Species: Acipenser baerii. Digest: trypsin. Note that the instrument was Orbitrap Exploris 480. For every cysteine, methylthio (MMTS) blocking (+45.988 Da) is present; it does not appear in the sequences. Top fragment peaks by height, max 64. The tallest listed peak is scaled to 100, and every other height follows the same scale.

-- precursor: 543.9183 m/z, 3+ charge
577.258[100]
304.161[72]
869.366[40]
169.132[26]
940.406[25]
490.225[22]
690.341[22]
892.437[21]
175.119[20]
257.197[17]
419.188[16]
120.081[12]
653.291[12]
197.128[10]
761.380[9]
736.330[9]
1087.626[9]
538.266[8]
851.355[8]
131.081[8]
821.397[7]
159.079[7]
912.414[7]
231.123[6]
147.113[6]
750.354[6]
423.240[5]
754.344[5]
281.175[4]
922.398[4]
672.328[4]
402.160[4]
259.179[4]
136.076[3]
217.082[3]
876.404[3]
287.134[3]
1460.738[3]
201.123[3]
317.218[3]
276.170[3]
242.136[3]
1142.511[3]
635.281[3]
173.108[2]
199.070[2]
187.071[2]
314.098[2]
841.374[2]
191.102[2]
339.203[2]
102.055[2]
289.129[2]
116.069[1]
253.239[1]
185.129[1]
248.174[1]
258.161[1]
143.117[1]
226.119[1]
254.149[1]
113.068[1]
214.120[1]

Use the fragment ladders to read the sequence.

The precursor is at m/z 543.9183, its charge is 3+, and its neutral mass is 1628.733 Da.

y fragments, read from the C-terminus, starting with one water and one proton (19.018):
y1 175.119: +156.101 = R
y2 304.161: +129.042 = E
y3 419.188: +115.027 = D
y4 490.225: +71.037 = A
y5 577.258: +87.033 = S
y6 690.341: +113.083 = L/I
y7 761.380: +71.039 = A
y8 876.404: +115.024 = D
Last y -> MH+ (whole peptide): 753.34 = an unassigned stretch

b series | from N-terminus | start H+ (1.007):
b2 276.170: +275.163 = a mass that would fit F + K
b3 423.240: +147.070 = F
b4 538.266: +115.026 = D
b5 653.291: +115.025 = D
b6 754.344: +101.053 = T
b7 869.366: +115.022 = D
b8 940.406: +71.040 = A

These steps get as far as (275.163 Da)FDDTDALSADER, leaving the gaps open. L = Leu or Ile.

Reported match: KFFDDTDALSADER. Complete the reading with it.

Gap 275.163 -> KF (275.163)
Its calculated mass is 1628.732 Da, and the precursor gives 1628.733.

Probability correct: 99%
Identified fragments: 577.258 (y5); 304.161 (y2); 869.366 (b7); 940.406 (b8); 490.225 (y4); 690.341 (y6); 175.119 (y1); 419.188 (y3); 120.081 (F immonium); 653.291 (b5); 761.380 (y7); 736.330 (b6-H2O); 538.266 (b4); 851.355 (b7-H2O); 912.414 (a8); 423.240 (b3); 754.344 (b6); 922.398 (b8-H2O); 672.328 (y6-H2O); 402.160 (y3-NH3); 217.082 (internal-DT); 876.404 (y8); 287.134 (y2-NH3); 201.123 (internal-LS); 276.170 (b2); 635.281 (b5-H2O); 199.070 (internal-DT-H2O); 187.071 (internal-DA); 841.374 (a7); 102.055 (E immonium); 289.129 (y5²⁺); 185.129 (internal-AL); 248.174 (a2); 258.161 (b2-H2O)